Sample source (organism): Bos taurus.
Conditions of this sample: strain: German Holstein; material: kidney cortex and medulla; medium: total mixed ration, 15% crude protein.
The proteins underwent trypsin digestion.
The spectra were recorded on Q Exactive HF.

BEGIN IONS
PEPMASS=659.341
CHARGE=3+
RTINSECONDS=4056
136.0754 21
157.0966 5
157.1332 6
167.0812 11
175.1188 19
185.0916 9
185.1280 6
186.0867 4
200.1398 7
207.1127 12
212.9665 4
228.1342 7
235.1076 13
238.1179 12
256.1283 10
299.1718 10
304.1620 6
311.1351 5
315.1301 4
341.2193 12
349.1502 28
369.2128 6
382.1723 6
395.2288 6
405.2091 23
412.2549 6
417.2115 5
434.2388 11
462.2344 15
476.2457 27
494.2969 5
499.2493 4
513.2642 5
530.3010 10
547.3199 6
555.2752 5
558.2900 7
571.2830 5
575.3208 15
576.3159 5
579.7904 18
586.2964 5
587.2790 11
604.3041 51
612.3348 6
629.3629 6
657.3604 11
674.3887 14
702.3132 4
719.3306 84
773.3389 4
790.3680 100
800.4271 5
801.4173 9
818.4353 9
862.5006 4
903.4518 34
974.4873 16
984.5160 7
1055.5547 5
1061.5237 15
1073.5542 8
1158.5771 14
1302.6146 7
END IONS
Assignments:
136.08 → immonium Y
157.10 → internal-VG
157.13 → internal-AL-CO
167.08 → internal-SP-H2O
175.12 → y1
185.09 → internal-SP
185.13 → internal-AL
186.09 → internal-AN
200.14 → internal-NL-CO
207.11 → a2
228.13 → internal-NL
235.11 → b2
238.12 → internal-PSA-H2O
256.13 → internal-PSA
299.17 → internal-ANL
304.16 → y2
315.13 → internal-ADQ
341.22 → internal-NLL
349.15 → b3
369.21 → internal-PSAL
405.21 → y3
412.25 → internal-ANLL
434.24 → a4
462.23 → b4
476.25 → y4
547.32 → a5
555.28 → internal-PSALAD
558.29 → b5-NH3
571.28 → y11-NH3(2+)
575.32 → b5
579.79 → y11(2+)
586.30 → y5-H2O
587.28 → y5-NH3
604.30 → y5
657.36 → b6-NH3
674.39 → b6
719.33 → y6
773.34 → y7-NH3
790.37 → y7
800.43 → b8-H2O
801.42 → b8-NH3
818.44 → b8
903.45 → y8
974.49 → y9
984.52 → b10-H2O
1055.55 → b11-H2O
1061.52 → y10
1073.55 → b11
1158.58 → y11
Interpretation: YANLLVGSPSALADQATER
Reliability: 99%
Bonds covered: 16 of 18
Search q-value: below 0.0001
Protein: Aspartate dehydrogenase domain-containing protein (ASPDH, A0AAA9RUK0)
Taxon: Bos taurus
Precursor neutral mass: 1975.001 Da
Order not shown by the fragments: Y1-A2, G7-S8